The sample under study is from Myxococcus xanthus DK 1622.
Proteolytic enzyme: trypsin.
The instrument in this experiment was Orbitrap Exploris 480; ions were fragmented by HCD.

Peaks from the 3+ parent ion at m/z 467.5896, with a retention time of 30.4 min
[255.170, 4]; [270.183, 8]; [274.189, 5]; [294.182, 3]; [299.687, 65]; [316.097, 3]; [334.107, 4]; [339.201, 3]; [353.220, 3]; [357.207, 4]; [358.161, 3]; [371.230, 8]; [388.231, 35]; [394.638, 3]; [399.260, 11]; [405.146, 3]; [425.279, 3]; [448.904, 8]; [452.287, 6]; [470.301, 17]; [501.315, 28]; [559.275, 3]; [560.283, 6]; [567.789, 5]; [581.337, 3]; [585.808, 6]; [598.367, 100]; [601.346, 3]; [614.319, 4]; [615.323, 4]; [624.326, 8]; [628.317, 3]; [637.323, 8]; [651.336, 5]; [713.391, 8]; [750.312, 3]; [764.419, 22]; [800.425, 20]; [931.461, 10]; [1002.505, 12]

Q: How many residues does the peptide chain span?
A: 13 residues in total.

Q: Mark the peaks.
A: y2 (274.189) | y3 (388.231) | y4 (501.315) | y5 (598.367) | y5^2+ (299.687) | y6 (713.391) | y7 (800.425) | y8 (931.461) | y9 (1002.505) | b4 (399.260) | b5 (470.301) | y5-NH3 (581.337) | b5-H2O (452.287) | int(VVA) (270.183) | int(MSD-H2O) (316.097) | int(MSD) (334.107) | int(AMSD) (405.146)

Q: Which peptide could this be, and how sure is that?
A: SLVVAMSDPLNVR
Confidence: 99%